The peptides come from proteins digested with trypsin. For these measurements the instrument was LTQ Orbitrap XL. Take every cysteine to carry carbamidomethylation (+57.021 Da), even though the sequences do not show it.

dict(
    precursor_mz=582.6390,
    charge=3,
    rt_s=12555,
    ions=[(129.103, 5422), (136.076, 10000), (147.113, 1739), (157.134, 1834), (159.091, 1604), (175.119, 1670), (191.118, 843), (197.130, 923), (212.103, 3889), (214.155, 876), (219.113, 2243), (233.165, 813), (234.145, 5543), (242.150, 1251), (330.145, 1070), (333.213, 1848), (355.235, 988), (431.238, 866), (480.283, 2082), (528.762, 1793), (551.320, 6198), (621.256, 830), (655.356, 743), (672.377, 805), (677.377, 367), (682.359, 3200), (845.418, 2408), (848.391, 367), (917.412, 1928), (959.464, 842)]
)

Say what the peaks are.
{"y1": 147.113, "y2": 234.145, "y3": 333.213, "y4": 480.283, "y5": 551.320, "y6": 682.359, "y7": 845.418, "y8": 959.464, "y9(2+)": 528.762, "b2": 242.150, "b3": 355.235, "y1-H2O": 129.103, "b6-H2O": 672.377, "a2": 214.155, "int AF-CO": 191.118, "int PN": 212.103, "int AF": 219.113, "Imm-Y": 136.076}

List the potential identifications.
QLLFTSPNYMAFVSK (prob. 90%)

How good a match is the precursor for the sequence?
Theoretical m/z = 582.6359, thus error = +5.3 ppm.

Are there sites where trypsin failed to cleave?
Count: 0.